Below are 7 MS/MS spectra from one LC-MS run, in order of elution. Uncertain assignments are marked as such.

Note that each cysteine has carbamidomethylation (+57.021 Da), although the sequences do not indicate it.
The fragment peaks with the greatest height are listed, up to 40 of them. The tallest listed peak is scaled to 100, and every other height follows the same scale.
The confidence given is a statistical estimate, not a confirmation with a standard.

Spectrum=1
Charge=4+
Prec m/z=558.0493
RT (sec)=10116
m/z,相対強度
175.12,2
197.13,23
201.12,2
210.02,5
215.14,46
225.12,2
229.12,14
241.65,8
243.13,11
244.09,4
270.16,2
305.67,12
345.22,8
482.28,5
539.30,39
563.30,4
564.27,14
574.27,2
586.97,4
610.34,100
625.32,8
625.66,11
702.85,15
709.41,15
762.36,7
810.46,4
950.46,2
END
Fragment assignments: 175.12: y(1) +R; 345.22: y(3) +GL; 482.28: y(4) +H; 241.65: y(4)²⁺; 539.30: y(5) +G; 270.16: y(5)²⁺; 610.34: y(6) +A; 305.67: y(6)²⁺; 709.41: y(7) +V; 810.46: y(8) +T; 702.85: y(13)²⁺; 563.30: y(16)³⁺ +GLL; 586.97: y(17)³⁺ +A; 625.32: y(18)³⁺ +D; 243.13: b(2) +EL; 225.12: b(2)-H2O; 215.14: a(2); 201.12: int TV; 229.12: int LD; 244.09: int DAG; 625.66: y(18)³⁺+i
Top hit: ELLDAGLLHEDVNTVAGHGLR (probable)
Chemical formula: C96H157N29O32
Bonds covered: 12 of 20
Observed mass: 2228.168 Da

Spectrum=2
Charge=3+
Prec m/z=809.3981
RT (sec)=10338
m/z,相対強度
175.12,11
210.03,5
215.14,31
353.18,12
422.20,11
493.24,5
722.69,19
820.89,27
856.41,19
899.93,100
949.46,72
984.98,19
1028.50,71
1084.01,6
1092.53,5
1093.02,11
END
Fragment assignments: 175.12: y(1) +R; 820.89: y(14)²⁺; 856.41: y(15)²⁺ +A; 899.93: y(16)²⁺ +S; 949.46: y(17)²⁺ +V; 984.98: y(18)²⁺ +A; 1028.50: y(19)²⁺ +S; 1092.53: y(20)²⁺ +Q; 1084.01: y(20)-NH3²⁺; 353.18: b(3)-H2O; 215.14: a(2)
Top hit: EIQSAVSAGVMGMDKFSEEVRR (probable)
Chemical formula: C101H168N30O35S2
Bonds covered: 8 of 21
Observed mass: 2425.172 Da

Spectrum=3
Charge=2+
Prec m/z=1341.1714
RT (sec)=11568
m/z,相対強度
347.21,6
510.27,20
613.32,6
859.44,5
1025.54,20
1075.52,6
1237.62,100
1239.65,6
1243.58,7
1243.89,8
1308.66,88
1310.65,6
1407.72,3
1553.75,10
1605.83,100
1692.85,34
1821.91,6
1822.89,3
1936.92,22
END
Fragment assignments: 347.21: y(3) +ATR; 510.27: y(4) +Y; 1822.89: y(17); 859.44: b(8); 1075.52: b(10) +ES; 613.32: b(6)-H2O
Top hit: ILTDSTLDESPTVAPNGTM(ox)VIYATR (possible)
Observed mass: 2680.328 Da

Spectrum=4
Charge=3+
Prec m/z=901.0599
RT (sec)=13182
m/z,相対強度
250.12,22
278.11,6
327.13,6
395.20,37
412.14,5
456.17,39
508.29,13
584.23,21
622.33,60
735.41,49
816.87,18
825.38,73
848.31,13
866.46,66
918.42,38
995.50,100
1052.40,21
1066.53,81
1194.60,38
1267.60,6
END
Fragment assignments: 395.20: y(3) +GYR; 508.29: y(4) +L; 622.33: y(5) +N; 735.41: y(6) +L; 866.46: y(7) +M; 995.50: y(8) +E; 1066.53: y(9) +A; 1194.60: y(10) +Q; 825.38: y(14)²⁺; 918.42: y(15)²⁺ +W; 1052.40: b(8); 816.87: y(14)-NH3²⁺; 412.14: b(4)-H2O; 848.31: b(7)-H2O; 327.13: int PDN; 456.17: int PDNE; 584.23: int PDNEQ
Top hit: EGDQYSWWPDNEQAEMLNLGYR (probable)
Chemical formula: C119H165N31O40S
Bonds covered: 10 of 21
Observed mass: 2700.158 Da

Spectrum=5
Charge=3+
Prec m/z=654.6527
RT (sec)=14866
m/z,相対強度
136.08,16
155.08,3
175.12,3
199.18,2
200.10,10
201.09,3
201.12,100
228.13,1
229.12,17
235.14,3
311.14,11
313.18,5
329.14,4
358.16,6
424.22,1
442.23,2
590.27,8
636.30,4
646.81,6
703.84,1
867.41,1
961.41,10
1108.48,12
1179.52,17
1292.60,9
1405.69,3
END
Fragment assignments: 636.30: y(5); 961.41: y(8) +GMH; 1108.48: y(9) +F; 1179.52: y(10) +A; 590.27: y(10)²⁺; 1292.60: y(11) +L; 646.81: y(11)²⁺; 1405.69: y(12) +L; 867.41: y(15)²⁺ +EAQ; 229.12: b(2) +DI; 358.16: b(3) +E; 201.12: a(2); 200.10: int AQ; 201.09: int EA; 311.14: int EAQ-H2O; 313.18: int AQL; 329.14: int EAQ; 442.23: int IEAQ
Top hit: DIEAQLLAFGMHWSSEK (confident)
Chemical formula: C88H132N22O27S
Bonds covered: 8 of 16
Observed mass: 1960.936 Da

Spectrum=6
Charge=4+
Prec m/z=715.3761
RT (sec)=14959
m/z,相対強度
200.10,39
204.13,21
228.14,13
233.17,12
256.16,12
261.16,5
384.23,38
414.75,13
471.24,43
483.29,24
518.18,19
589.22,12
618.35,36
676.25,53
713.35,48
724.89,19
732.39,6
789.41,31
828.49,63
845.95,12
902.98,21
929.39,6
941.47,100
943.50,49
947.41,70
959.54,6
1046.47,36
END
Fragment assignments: 204.13: y(2) +GK; 618.35: y(6); 732.39: y(7) +N; 959.54: y(9) +KV; 724.89: y(13)²⁺; 789.41: y(14)²⁺ +E; 845.95: y(15)²⁺ +L; 902.98: y(16)²⁺ +N; 713.35: b(7); 941.47: b(9) +LD; 471.24: b(9)²⁺; 228.14: int LN
Top hit: LGRGVDDLDLNLEDFVQKVNSDLVGK (probable)
Chemical formula: C124H204N34O43
Bonds covered: 10 of 25
Observed mass: 2857.475 Da

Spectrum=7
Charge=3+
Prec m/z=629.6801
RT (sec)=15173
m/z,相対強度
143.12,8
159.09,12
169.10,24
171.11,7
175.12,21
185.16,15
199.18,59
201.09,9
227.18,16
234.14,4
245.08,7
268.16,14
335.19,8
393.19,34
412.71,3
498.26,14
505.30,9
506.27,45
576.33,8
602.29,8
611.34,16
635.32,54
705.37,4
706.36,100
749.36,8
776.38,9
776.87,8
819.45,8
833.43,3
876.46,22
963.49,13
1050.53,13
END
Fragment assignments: 175.12: y(1) +R; 393.19: y(3) +SM; 506.27: y(4) +L; 635.32: y(5) +E; 706.36: y(6) +A; 876.46: y(8) +GL; 963.49: y(9) +S; 1050.53: y(10) +S; 227.18: b(2) +LL; 199.18: a(2); 143.12: int AV-CO; 169.10: int PA; 171.11: int AV; 201.09: int AE; 268.16: int PAV; 498.26: int PAVTE; 611.34: int PAVTEL
Top hit: LLPAVTELSSGLAELSMR (confident)
Chemical formula: C82H143N21O27S
Bonds covered: 9 of 17
Observed mass: 1886.018 Da

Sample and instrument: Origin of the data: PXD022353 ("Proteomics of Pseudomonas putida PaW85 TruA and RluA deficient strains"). Taxonomy: Pseudomonas putida KT2440. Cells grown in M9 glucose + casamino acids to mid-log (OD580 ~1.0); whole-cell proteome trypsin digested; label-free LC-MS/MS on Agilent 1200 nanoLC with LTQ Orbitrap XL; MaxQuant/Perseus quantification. Conditions of this sample: strain: PaW85 (KT2440 isogenic); material: whole cells; genotype: wild type; medium: M9 glucose + casamino acids; time: mid-log phase. Digestion was done with trypsin. Instrument = LTQ Orbitrap XL.